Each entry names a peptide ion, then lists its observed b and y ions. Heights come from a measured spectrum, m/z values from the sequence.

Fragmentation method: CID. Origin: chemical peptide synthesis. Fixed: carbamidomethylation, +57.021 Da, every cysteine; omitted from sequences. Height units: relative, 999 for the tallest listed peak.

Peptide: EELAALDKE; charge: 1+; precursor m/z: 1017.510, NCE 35
372.177	130	b(3)
391.182	170	y(3)
443.214	90	b(4)
504.266	310	y(4)
514.251	300	b(5)
575.304	380	y(5)
627.335	490	b(6)
646.341	400	y(6)
742.362	460	b(7)
759.425	819	y(7)
870.457	999	b(8)
888.467	440	y(8)

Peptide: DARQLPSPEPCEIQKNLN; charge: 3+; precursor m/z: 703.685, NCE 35
244.645	53	y(4)++
246.145	53	y(2)
341.188	53	b(6)++
343.172	53	b(3)
360.188	35	y(3)
384.704	53	b(7)++
429.738	35	y(7)++
433.230	35	b(8)++
471.231	140	b(4)
488.283	140	y(4)
497.751	333	b(9)++
509.753	35	y(8)++
546.278	70	b(10)++
558.279	508	y(9)++
584.315	403	b(5)
616.341	175	y(5)
622.801	508	y(10)++
626.293	105	b(11)++
671.327	245	y(11)++
681.368	368	b(6)
690.814	228	b(12)++
714.843	18	y(12)++
729.425	53	y(6)
747.356	281	b(13)++
763.369	210	y(13)++
768.400	368	b(7)
811.386	421	b(14)++
819.911	105	y(14)++
858.468	88	y(7)
865.453	70	b(8)
875.433	386	b(15)++
883.941	105	y(15)++
932.455	999	b(16)++
961.991	70	y(16)++
988.997	789	b(17)++
994.495	544	b(9)
997.510	53	y(17)++
1115.551	105	y(9)

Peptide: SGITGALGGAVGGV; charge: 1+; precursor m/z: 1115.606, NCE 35
459.256	34	y(6)
487.251	67	b(6)
516.278	370	y(7)
600.335	247	b(7)
629.362	404	y(8)
657.357	168	b(8)
700.399	314	y(9)
714.378	303	b(9)
757.420	292	y(10)
785.415	505	b(10)
858.468	483	y(11)
884.484	56	b(11)
941.505	56	b(12)
971.552	112	y(12)
998.527	999	b(13)
1028.573	191	y(13)

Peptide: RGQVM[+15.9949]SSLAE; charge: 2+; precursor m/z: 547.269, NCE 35
219.098	190	y(2)
332.182	40	y(3)
342.188	10	b(3)
419.214	20	y(4)
438.224	190	b(8)++
441.257	70	b(4)
473.742	999	b(9)++
506.246	70	y(5)
588.292	60	b(5)
653.281	30	y(6)
675.324	40	b(6)
752.349	10	y(7)
762.356	90	b(7)
875.440	569	b(8)
946.477	370	b(9)

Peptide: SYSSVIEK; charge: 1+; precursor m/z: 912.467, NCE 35
276.155	40	y(2)
338.135	60	b(3)
389.239	829	y(3)
425.167	30	b(4)
488.308	999	y(4)
524.235	200	b(5)
575.340	180	y(5)
637.319	130	b(6)
662.372	380	y(6)
766.362	110	b(7)
825.435	20	y(7)

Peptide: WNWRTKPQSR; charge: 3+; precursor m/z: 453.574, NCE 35
175.119	43	y(1)
262.151	58	y(2)
301.130	87	b(2)
322.159	43	b(4)++
358.706	29	y(6)++
390.210	101	y(3)
436.730	348	b(6)++
485.256	29	b(7)++
487.262	999	y(4)
529.796	579	y(8)++
586.818	492	y(9)++
592.802	319	b(9)++
615.357	72	y(5)
643.310	29	b(4)
744.358	14	b(5)
872.453	87	b(6)

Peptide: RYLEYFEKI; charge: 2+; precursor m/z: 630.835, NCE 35
260.197	120	y(2)
320.172	20	b(2)
389.239	30	y(3)
433.256	30	b(3)
471.253	30	y(7)++
501.240	20	b(7)++
536.308	50	y(4)
552.784	20	y(8)++
562.298	210	b(4)
565.287	80	b(8)++
699.371	80	y(5)
725.362	210	b(5)
828.414	10	y(6)
872.430	410	b(6)
1001.473	999	b(7)
1129.568	90	b(8)

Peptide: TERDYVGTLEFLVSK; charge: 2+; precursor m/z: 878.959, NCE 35
333.213	190	y(3)
387.199	40	b(3)
446.297	170	y(4)
461.717	20	b(8)++
502.226	220	b(4)
518.259	50	b(9)++
546.819	20	y(10)++
582.780	140	b(10)++
593.366	340	y(5)
656.314	190	b(11)++
665.289	130	b(5)
685.864	20	y(12)++
712.856	170	b(12)++
722.408	150	y(6)
762.391	70	b(13)++
764.357	999	b(6)
805.907	50	b(14)++
821.379	110	b(7)
828.436	30	y(14)++
835.492	150	y(7)
922.427	180	b(8)
936.540	70	y(8)
993.562	300	y(9)
1035.510	290	b(9)
1092.630	120	y(10)
1164.553	849	b(10)
1255.693	210	y(11)
1311.622	480	b(11)
1370.720	80	y(12)
1424.706	589	b(12)
1523.774	789	b(13)
1526.821	20	y(13)
1610.806	180	b(14)

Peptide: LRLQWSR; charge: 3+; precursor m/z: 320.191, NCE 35
131.579	70	y(2)++
175.119	596	y(1)
192.142	53	b(3)++
224.619	88	y(3)++
256.171	526	b(4)++
262.151	491	y(2)
270.192	315	b(2)
288.648	88	y(4)++
345.190	350	y(5)++
349.211	228	b(5)++
383.277	88	b(3)
392.727	35	b(6)++
423.241	315	y(6)++
448.230	999	y(3)
511.335	210	b(4)

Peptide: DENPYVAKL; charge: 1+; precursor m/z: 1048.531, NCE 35
331.234	58	y(3)
359.120	105	b(3)
430.302	163	y(4)
456.173	139	b(4)
593.366	35	y(5)
619.236	372	b(5)
690.419	999	y(6)
718.304	953	b(6)
789.341	987	b(7)
804.461	546	y(7)
917.436	58	b(8)
933.504	604	y(8)